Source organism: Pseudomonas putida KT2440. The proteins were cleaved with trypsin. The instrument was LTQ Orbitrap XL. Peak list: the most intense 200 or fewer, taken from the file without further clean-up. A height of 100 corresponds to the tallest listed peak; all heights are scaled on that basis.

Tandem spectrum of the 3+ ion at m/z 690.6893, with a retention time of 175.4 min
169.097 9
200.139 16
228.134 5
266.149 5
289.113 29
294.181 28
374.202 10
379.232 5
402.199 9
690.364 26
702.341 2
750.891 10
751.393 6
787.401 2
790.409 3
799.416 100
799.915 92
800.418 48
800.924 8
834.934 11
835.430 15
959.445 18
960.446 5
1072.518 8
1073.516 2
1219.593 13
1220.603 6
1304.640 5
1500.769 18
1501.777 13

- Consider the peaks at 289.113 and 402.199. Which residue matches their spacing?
  The gap is 113.086, which matches leucine or isoleucine (L/I), residue mass 113.084.

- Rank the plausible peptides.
  1) SSNIAPPALFIGDSKYDFK: high, 99%

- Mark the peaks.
  int AP at 169.097 | int NI-CO at 200.139 | int NI at 228.134 | int APP at 266.149 | b3 at 289.113 | y2 at 294.181 | a4 at 374.202 | int IAPP at 379.232 | b4 at 402.199 | y13++ at 750.891 | y13++ M+1 at 751.393 | y6 at 787.401 | y14-H2O++ at 790.409 | y14++ at 799.416 | y14++ M+1 at 799.915 | y14++ M+2 at 800.418 | y14++ M+3 at 800.924 | y15++ at 834.934 | y15++ M+1 at 835.430 | y8 at 959.445 | y8 M+1 at 960.446 | y9 at 1072.518 | y9 M+1 at 1073.516 | y10 at 1219.593 | y10 M+1 at 1220.603 | y13 at 1500.769 | y13 M+1 at 1501.777